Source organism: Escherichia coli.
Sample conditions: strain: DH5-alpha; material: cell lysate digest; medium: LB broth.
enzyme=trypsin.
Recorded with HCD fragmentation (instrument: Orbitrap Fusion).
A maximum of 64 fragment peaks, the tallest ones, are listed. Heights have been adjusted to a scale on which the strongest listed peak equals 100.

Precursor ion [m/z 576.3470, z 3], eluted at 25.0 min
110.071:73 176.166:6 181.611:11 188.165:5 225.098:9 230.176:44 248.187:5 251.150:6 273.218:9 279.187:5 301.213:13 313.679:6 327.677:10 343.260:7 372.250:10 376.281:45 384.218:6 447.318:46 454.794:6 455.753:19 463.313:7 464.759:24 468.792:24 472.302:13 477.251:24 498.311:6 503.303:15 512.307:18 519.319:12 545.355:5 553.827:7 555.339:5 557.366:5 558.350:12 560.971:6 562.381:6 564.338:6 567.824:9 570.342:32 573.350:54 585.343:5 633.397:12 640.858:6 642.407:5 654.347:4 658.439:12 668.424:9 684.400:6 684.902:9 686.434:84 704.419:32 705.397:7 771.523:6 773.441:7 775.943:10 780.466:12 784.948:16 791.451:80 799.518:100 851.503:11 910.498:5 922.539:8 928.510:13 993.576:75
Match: (+229.16)-LETILHSEQAK(+229.16)
Posterior probability: 0.99
Other contenders: none found
Calculated monoisotopic mass: 1726.0031 Da
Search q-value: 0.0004
Protein match: Selenide, water dikinase (selD, P66794)
Residues: 26-36
Cleavage: one end was not made by the enzyme
Annotation: 799.518 = b(5), 686.434 = b(4), 791.451 = y(5), 110.071 = imm H, 573.350 = b(3), 447.318 = y(2), 376.281 = y(1), 704.419 = y(4), 570.342 = prec-H2O+++, 468.792 = b(6)++, 464.759 = y(6)++, 455.753 = y(6)-H2O++, 512.307 = b(7)++, 503.303 = b(7)-H2O++, 472.302 = b(2), 928.510 = y(6), 658.439 = a(4), 558.350 = y(3)-NH3, 567.824 = b(8)-H2O++, 668.424 = b(4)-H2O, 225.098 = internal HS, 773.441 = y(5)-H2O, 343.260 = b(1), 640.858 = b(9)++, 771.523 = a(5), 251.150 = internal LH, 545.355 = a(3), 555.339 = b(3)-H2O, 910.498 = y(6)-H2O, 557.366 = y(3)-H2O